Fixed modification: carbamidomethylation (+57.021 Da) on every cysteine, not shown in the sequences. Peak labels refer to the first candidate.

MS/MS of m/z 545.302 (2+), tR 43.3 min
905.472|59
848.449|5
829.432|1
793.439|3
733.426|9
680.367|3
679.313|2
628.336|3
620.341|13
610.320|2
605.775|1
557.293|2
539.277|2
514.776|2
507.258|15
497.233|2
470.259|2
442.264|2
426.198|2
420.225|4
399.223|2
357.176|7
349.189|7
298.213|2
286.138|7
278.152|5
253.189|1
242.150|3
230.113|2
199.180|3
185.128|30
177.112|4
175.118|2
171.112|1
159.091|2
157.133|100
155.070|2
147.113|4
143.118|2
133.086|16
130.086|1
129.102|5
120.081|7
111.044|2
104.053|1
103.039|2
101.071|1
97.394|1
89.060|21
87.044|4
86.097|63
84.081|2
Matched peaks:
147.11,y1 +K
278.15,y2 +M
349.19,y3 +A
420.23,y4 +A
507.26,y5 +S
620.34,y6 +I
733.43,y7 +L
848.45,y8 +D
905.47,y9 +G
185.13,b2 +AI
242.15,b3 +G
357.18,b4 +D
470.26,b5 +L
129.10,y1-H2O
130.09,y1-NH3
157.13,a2
442.26,a5
143.12,internal IG-CO
171.11,internal IG
230.11,internal SAA
286.14,internal IGD
399.22,internal IGDL
84.08,K-NH3 immonium
86.10,L/I immonium
104.05,M immonium
Best match: AIGDLISAAMK
Reliability: 0.99
Formula: C47H84N12O15S
Calculated mass: 1088.5900 Da
Backbone bonds with an ion: 9 of 10
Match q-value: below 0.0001
Protein: Heat shock protein 60 (NEZAVI_LOCUS5599, A0A9P0EHF6)
Organism: Nezara viridula
Neutral mass: 1088.589 Da

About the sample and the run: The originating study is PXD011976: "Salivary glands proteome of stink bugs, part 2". Sample source (organism): Nezara viridula. Salivary glands from four mature females dissected, crushed and sonicated in extraction buffer; reduced, alkylated, cleaned up with a 2D Clean-Up Kit, digested in solution with trypsin; LC-MS/MS on Q Exactive Plus, positive ion mode. The proteins were cleaved with trypsin. Spectra were acquired on Q Exactive Plus.